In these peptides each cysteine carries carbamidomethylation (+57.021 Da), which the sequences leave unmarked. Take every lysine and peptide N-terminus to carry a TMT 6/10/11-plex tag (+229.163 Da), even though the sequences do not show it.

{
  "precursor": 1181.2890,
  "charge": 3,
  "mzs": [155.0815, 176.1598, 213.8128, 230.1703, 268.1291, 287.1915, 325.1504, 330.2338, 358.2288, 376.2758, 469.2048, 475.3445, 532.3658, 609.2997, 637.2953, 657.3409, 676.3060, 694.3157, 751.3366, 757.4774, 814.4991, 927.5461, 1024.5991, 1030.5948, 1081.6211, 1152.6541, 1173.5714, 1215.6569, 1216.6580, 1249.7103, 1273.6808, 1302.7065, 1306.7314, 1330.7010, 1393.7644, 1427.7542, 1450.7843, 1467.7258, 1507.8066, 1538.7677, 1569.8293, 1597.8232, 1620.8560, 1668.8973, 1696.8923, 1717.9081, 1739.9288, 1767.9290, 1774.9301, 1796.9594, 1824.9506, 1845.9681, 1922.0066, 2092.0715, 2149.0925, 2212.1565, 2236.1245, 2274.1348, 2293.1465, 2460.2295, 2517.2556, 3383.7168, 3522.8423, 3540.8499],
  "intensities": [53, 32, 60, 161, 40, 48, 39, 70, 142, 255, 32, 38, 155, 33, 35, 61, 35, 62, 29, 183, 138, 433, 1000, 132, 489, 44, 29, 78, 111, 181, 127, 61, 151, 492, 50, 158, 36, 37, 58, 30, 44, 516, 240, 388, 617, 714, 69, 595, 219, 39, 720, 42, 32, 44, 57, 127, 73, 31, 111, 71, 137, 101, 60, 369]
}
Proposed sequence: GAP[Oxidation]GEKGEGGP[Oxidation]P[Oxidation]GVAGPP[Oxidation]GGSGPAGPP[Oxidation]GPQGVK
Est. probability: 70%
Lower-ranked matches: another sequence or form, probability 30%
Observed mass: 3540.845 Da
Matched peaks: 155.0815 is internal-GP, 230.1703 is whole tag, 268.1291 is internal-GPP[Oxidation], 287.1915 is b1, 325.1504 is internal-GPP[Oxidation]G, 330.2338 is a2, 358.2288 is b2, 376.2758 is y1, 469.2048 is internal-PP[Oxidation]GGSG, 475.3445 is y2, 532.3658 is y3, 657.3409 is b5, 757.4774 is y5, 814.4991 is y6, 927.5461 is y7, 1024.5991 is y8, 1081.6211 is y9, 1152.6541 is y10, 1249.7103 is y11, 1306.7314 is y12, 1393.7644 is y13, 1427.7542 is b11, 1450.7843 is y14, 1507.8066 is y15, 1569.8293 is a13, 1597.8232 is b13, 1620.8560 is y16, 1668.8973 is a14, 1696.8923 is b14, 1717.9081 is y17, 1739.9288 is a15, 1767.9290 is b15, 1774.9301 is y18, 1796.9594 is a16, 1824.9506 is b16, 1845.9681 is y19, 1922.0066 is b17, 2092.0715 is b19, 2149.0925 is b20, 2236.1245 is b21, 2293.1465 is b22

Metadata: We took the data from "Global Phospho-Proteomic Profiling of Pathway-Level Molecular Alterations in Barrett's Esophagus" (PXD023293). The sample originates from Homo sapiens. Pilot study mapping proteome and phosphoproteome changes in Barrett's esophagus lesions versus paired adjacent normal squamous tissue and biopsies from non-Barrett's patients. Two cohorts of ten biopsies each (discovery, deeply fractionated; validation, shallow) were TMT-multiplexed, with phosphopeptide enrichment. Protein digestion was performed with trypsin. The experiment used Q Exactive HF-X as its mass spectrometer. Peaks come from MaxQuant's processed lists, in which most multiply charged fragments are given as 1+.